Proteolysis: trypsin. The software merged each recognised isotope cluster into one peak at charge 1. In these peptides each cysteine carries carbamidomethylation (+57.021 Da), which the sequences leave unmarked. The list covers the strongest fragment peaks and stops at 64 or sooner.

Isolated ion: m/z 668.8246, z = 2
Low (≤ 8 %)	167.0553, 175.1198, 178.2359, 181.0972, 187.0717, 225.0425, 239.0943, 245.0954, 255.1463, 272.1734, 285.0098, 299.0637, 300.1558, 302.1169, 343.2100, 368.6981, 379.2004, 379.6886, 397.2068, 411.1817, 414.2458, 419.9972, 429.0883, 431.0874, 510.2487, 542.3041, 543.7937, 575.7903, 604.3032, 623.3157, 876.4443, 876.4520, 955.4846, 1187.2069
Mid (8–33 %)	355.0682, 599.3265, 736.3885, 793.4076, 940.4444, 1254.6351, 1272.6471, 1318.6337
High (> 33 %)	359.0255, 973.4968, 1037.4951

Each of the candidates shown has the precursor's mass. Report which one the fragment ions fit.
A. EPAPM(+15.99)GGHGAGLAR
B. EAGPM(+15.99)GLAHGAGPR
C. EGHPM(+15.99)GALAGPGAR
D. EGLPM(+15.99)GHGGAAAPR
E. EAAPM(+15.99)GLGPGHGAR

Candidate D: EGLPM(+15.99)GHGGAAAPR.

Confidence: near certain
Ions assigned: y1 +R = 175.12; y2 +P = 272.17; y3 +A = 343.21; y4 +A = 414.25; y6 +GA = 542.30; y7 +G = 599.33; y8 +H = 736.39; y8 2+ = 368.70; y9 +G = 793.41; y10 +M(+15.99) = 940.44; y11 +P = 1037.50; y12 2+ +L = 575.79; y13 2+ +G = 604.30; b2 +EG = 187.07; b3 +L = 300.16; b4 +P = 397.21; y2-NH3 = 255.15; y10-CH4SO = 876.44; y11-CH4SO = 973.50; y12-CH4SO 2+ = 543.79; b4-H2O = 379.20; int. PM(+15.99) = 245.10; int. PM(+15.99)G = 302.12